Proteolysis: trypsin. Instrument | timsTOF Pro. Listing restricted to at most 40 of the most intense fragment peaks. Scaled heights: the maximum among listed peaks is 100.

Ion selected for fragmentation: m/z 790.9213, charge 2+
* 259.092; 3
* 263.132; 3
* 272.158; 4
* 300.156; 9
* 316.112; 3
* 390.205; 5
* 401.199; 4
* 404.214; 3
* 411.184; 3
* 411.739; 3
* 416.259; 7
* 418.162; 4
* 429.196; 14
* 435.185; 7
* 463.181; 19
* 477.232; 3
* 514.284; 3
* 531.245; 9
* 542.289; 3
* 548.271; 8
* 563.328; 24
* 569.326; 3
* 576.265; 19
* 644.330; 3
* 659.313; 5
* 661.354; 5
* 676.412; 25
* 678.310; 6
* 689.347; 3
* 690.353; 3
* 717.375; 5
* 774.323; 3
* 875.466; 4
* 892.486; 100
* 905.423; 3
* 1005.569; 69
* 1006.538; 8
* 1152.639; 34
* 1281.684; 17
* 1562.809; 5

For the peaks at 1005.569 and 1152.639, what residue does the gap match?
Measured gap 147.070 versus residue mass 147.068: a match to phenylalanine (F).

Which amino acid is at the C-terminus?
R (arginine).

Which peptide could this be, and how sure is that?
  IGEEFLTDLFQLR (very high)

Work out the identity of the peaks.
259.09 = internal EE | 272.16 = a(3)+ | 300.16 = b(3)+ | 316.11 = internal GEE | 401.20 = a(4)+ | 411.18 = b(4)-H2O+ | 416.26 = y(3)+ | 429.20 = b(4)+ | 463.18 = internal GEEF | 477.23 = internal FLTD | 548.27 = a(5)+ | 563.33 = y(4)+ | 576.27 = b(5)+ | 661.35 = a(6)+ | 676.41 = y(5)+ | 689.35 = b(6)+ | 875.47 = y(7)-NH3+ | 892.49 = y(7)+ | 905.42 = b(8)+ | 1005.57 = y(8)+ | 1152.64 = y(9)+ | 1281.68 = y(10)+

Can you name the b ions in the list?
b3, b4, b5, b6 and b8.

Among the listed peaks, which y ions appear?
y3, y4, y5, y7, y8, y9 and y10.